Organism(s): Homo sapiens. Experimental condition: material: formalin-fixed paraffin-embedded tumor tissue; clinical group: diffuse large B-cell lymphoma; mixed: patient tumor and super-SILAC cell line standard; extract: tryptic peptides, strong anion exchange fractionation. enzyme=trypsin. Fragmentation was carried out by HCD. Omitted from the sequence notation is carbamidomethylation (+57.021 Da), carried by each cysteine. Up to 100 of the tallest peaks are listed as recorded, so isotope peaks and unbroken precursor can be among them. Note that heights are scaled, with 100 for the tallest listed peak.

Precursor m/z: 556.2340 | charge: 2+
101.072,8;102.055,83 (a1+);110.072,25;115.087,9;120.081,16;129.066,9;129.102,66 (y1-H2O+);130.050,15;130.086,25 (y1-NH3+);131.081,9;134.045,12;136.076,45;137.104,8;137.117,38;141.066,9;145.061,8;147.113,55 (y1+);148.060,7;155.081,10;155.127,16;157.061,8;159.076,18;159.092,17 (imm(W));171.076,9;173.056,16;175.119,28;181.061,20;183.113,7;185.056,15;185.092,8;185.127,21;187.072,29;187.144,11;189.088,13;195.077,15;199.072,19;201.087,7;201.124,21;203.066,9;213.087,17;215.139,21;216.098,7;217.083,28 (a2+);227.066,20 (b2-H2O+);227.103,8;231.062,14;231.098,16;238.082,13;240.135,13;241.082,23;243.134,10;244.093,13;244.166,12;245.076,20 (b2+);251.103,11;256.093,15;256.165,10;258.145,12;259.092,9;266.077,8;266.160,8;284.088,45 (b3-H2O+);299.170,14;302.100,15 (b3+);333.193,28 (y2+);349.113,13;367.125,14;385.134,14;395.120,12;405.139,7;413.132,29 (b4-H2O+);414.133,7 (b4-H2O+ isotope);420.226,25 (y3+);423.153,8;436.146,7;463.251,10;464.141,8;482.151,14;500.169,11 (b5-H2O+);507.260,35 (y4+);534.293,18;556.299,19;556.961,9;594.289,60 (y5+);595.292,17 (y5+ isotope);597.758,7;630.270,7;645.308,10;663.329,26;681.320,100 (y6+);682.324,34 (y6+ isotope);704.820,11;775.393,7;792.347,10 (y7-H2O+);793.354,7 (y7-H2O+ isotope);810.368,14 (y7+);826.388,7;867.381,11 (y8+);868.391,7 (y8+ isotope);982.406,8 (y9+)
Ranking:
1. EN[Deamidated]GESSSSWK | 99%
Elemental formula: C45H66N12O21 | Monoisotopic mass: 1110.4465 Da | Precursor error: +6.2 ppm | Intensity explained: 44% | Backbone bonds with an ion: 9 of 9 | Source protein: Calcium/calmodulin-dependent protein kinase type 1D (CAMK1D, Q8IU85) | Protein's organism: Homo sapiens | Order not shown by the fragments: none